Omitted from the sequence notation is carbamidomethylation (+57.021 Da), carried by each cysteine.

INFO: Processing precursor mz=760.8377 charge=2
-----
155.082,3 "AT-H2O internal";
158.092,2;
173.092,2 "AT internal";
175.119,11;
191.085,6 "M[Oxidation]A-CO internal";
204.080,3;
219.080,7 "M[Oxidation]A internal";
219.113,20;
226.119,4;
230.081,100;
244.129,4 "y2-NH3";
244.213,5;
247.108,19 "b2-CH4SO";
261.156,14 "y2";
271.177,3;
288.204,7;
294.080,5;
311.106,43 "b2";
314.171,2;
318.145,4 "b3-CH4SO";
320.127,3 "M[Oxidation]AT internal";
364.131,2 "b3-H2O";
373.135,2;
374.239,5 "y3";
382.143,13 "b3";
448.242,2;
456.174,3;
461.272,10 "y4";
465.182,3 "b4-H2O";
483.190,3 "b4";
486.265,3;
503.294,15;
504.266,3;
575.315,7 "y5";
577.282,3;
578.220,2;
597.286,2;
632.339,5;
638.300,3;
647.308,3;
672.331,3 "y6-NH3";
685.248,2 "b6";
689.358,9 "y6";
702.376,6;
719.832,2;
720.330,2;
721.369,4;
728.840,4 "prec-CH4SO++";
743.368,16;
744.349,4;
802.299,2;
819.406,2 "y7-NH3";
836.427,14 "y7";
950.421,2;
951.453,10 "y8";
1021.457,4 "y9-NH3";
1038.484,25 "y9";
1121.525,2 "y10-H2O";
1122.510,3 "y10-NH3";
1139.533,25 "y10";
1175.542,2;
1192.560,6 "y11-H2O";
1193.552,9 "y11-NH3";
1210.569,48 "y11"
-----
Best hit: YM[Oxidation]ATSDFNNSLNK (confidence 99%)
Molecular formula: C64H97N17O24S
Calculated monoisotopic mass: 1519.6613 Da
Mass error: -0.3 ppm
Explained intensity: 56%
Species: Entamoeba histolytica
Residues the ladder does not order: Y1-M2, N12-K13

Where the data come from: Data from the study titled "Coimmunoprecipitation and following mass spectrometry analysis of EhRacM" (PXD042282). In terms of species, the sample is from Entamoeba histolytica HM-1:IMSS. The sample: strain: HM-1:IMSS; material: trophozoites; genotype: HA-EhRacM overexpression; treatment: DSP crosslinking; medium: BIS medium; extract: anti-HA co-immunoprecipitation eluate. The protease used was trypsin. The data come from Orbitrap Fusion Lumos.